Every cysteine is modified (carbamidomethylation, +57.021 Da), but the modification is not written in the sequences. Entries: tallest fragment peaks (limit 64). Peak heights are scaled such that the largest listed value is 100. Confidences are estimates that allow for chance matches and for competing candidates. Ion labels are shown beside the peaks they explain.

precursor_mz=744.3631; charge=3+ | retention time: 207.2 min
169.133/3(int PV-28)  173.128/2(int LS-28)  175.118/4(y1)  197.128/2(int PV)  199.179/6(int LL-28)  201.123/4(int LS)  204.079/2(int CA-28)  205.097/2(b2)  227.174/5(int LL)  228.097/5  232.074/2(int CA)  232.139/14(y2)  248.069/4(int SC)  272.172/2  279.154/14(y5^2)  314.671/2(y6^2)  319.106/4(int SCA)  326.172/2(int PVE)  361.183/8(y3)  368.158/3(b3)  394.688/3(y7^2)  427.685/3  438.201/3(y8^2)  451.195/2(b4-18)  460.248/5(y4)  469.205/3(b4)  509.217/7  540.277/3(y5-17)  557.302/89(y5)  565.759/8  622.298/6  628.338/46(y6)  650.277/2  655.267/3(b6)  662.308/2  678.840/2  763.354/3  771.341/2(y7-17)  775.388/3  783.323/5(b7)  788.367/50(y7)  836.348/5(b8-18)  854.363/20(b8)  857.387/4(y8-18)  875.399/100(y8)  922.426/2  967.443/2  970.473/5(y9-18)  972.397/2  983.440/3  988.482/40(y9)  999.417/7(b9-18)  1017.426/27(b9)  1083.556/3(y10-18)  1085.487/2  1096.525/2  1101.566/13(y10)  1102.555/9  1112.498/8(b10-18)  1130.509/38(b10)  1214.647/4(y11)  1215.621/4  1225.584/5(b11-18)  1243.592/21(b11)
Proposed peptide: FGYTGEQAYLLLSCAPVEGR
Confidence: firm, 99%
Modifications: only the fixed ones | Molecular formula: C100H151N25O31S | Precursor error: -2.4 ppm | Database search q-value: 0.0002

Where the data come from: The proteins had been digested by trypsin. Instrument = Q Exactive; fragmentation = HCD.